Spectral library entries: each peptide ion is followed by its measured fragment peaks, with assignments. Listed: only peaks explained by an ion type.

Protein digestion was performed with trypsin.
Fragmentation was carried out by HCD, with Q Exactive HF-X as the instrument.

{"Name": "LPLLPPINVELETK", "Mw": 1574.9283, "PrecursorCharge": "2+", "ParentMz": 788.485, "peaks": [[129.104,3,"y_1-H2O"],[130.088,1,"y_1-NH3"],[147.115,3,"y_1"],[183.152,16,"a_2"],[199.183,6,"internal LL-CO"],[211.147,42,"b_2"],[227.178,6,"internal LL"],[248.164,5,"y_2"],[296.236,2,"a_3"],[306.221,4,"b_3-H2O"],[308.199,1,"internal LPP"],[324.232,78,"b_3"],[409.323,25,"a_4"],[421.284,2,"internal PLLP"],[422.246,1,"internal PPIN"],[437.318,23,"b_4"],[490.291,2,"y_4"],[521.316,2,"internal PPINV"],[521.799,1,"y_9(2+)"],[534.371,1,"b_5"],[570.326,41,"y_10(2+)"],[619.338,1,"y_5"],[626.867,2,"y_11(2+)"],[650.360,4,"internal PPINVE"],[718.406,1,"y_6"],[731.936,2,"y_13(2+)"],[832.453,2,"y_7"],[945.539,1,"y_8"],[1042.591,10,"y_9"],[1121.638,4,"y_10-H2O"],[1122.627,3,"y_10-NH3"],[1139.645,100,"y_10"],[1252.726,7,"y_11"],[1365.813,4,"y_12"]]}
Confidence in the match: 99%

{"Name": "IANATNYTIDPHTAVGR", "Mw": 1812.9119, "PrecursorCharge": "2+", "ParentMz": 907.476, "peaks": [[157.136,3,"a_2"],[158.094,3,"y_1-NH3"],[175.122,6,"y_1"],[185.131,5,"b_2"],[186.090,7,"internal AN"],[216.101,2,"internal TN"],[232.144,15,"y_2"],[257.128,4,"internal ANA"],[269.129,3,"internal NAT-H2O"],[287.139,2,"internal NAT"],[299.176,17,"b_3"],[331.213,6,"y_3"],[342.219,4,"a_4"],[358.178,2,"internal ANAT"],[370.214,8,"b_4"],[379.164,2,"internal TNY"],[402.251,10,"y_4"],[453.253,5,"b_5-H2O"],[471.264,5,"b_5"],[503.299,8,"y_5"],[567.302,3,"b_6-H2O"],[568.286,4,"b_6-NH3"],[585.307,3,"b_6"],[640.366,3,"y_6"],[719.403,4,"y_7-H2O"],[720.384,3,"y_7-NH3"],[722.875,3,"y_13(2+)"],[731.348,5,"b_7-NH3"],[737.416,100,"y_7"],[748.374,9,"b_7"],[758.393,3,"y_14(2+)"],[806.894,3,"y_15-NH3(2+)"],[831.410,4,"b_8-H2O"],[849.425,3,"b_8"],[850.933,2,"y_16(2+)"],[852.445,25,"y_8"],[898.466,6,"prec-H2O(2+)"],[898.963,11,"prec-NH3(2+)"],[944.491,2,"b_9-H2O"],[945.478,2,"b_9-NH3"],[965.530,15,"y_9"],[1066.577,32,"y_10"],[1077.535,4,"b_10"],[1229.648,17,"y_11"],[1343.689,17,"y_12"],[1444.734,11,"y_13"],[1515.770,2,"y_14"]]}
Confidence in the match: 99%

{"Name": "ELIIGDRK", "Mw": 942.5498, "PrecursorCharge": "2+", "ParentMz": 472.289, "peaks": [[101.109,5,"immonium K"],[102.056,4,"a_1"],[129.104,100,"y_1-H2O"],[130.088,15,"y_1-NH3"],[147.115,23,"y_1"],[215.142,38,"a_2"],[225.126,7,"b_2-H2O"],[243.137,33,"b_2"],[294.681,5,"y_5(2+)"],[303.217,10,"y_2"],[338.212,5,"b_3-H2O"],[351.224,7,"y_6(2+)"],[356.223,7,"b_3"],[407.768,3,"y_7(2+)"],[418.244,2,"y_3"],[458.245,3,"y_4-NH3"],[475.268,48,"y_4"],[571.324,2,"y_5-NH3"],[588.354,52,"y_5"],[701.441,26,"y_6"],[796.504,3,"y_7-H2O"],[797.491,5,"y_7-NH3"]]}
Confidence in the match: 99%